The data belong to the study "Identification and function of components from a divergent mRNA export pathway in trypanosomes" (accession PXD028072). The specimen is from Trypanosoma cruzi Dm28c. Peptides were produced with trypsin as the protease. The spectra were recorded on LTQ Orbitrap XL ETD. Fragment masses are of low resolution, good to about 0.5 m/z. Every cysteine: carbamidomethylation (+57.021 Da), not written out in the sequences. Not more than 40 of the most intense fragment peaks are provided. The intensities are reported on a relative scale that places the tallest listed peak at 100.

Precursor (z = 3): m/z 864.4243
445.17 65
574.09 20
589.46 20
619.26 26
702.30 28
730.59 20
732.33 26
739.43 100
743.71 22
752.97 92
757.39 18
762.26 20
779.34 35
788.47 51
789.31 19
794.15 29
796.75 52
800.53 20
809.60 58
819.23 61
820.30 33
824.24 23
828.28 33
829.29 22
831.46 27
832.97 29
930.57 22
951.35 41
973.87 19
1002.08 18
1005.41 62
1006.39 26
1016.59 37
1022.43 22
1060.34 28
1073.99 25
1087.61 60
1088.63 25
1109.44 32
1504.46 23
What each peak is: y4 = 445.17; b5 = 589.46; b6 = 702.30; y7 = 732.33; y15++ = 752.97; y16++ = 788.47; b15++ = 794.15; y8 = 819.23; y8 isotope = 820.30; b18++ = 930.57; b19++ = 973.87; y20++ = 1002.08; y10 = 1005.41; y10 isotope = 1006.39; b9 = 1016.59; b21++ = 1073.99; b10 = 1087.61; b10 isotope = 1088.63; y15 = 1504.46
First choice: [-17.0265]-QKHLVLSVQAPDGTEGESSAEPNSK
Estimated probability: 0.90
Modified residues: cyclisation to pyroglutamate on the N-terminus
Error: -0.0 ppm
Share of listed intensity explained: 52%
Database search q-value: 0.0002
Source protein: Uncharacterized protein (TCDM_08028, V5BD50)
Protein positions: 53-77
Observed mass: 2590.251 Da
Residues whose order the peaks leave open: Q1-V5, S7-Q9, P11-E15, G16-E17, A20-E21, P22-K25